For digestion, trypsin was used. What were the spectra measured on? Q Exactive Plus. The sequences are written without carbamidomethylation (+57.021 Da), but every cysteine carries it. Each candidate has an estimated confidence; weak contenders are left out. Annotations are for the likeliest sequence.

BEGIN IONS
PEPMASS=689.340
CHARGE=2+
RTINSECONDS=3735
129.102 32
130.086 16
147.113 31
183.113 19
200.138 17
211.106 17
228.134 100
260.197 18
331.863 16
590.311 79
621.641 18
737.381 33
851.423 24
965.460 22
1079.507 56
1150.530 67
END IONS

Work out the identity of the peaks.
147.113 y1
260.197 y2
590.311 y5
737.381 y6
851.423 y7
965.460 y8
1079.507 y9
228.134 b2
129.102 y1-H2O
130.086 y1-NH3
211.106 b2-NH3
200.138 a2

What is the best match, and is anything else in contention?
* INANNNFSNEIK 0.99

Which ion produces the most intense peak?
It is b2 at m/z 228.134: the first 2 residues (IN), charge 1+.

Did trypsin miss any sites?
There are none.